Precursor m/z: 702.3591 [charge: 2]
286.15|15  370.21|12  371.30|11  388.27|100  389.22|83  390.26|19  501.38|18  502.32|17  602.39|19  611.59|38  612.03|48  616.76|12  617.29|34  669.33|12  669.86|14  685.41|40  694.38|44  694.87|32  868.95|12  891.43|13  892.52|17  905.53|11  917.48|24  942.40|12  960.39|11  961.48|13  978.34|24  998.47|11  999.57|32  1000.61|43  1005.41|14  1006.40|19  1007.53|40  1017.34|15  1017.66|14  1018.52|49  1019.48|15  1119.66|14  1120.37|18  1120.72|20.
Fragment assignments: 388.27 y4+, 602.39 y6+, 501.38 y5+, 286.15 b3+, 1005.41 y10+, 370.21 y4-H2O+, 998.47 b10-H2O+
Possible sequences:
- TALLDC[Carbamidomethyl]GATLPSGK | 90%
Modified residues: carbamidomethylation on C6 | Theoretical neutral mass: 1402.7126 Da | Intensity explained: 19% | Cleavages seen: 5 of 13 | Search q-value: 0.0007 | Protein's organism: Prymnesium parvum

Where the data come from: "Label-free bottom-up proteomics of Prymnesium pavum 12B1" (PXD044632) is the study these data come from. Taxonomy: Prymnesium parvum. Recorded for this sample: strain: 12B1; material: lyophilized cell pellet; extract: tryptic peptides (urea/SDS lysate). The protease here was trypsin. Recorded with CID fragmentation (instrument: Orbitrap Fusion). Low-resolution MS/MS; allow 0.5 m/z on fragment masses.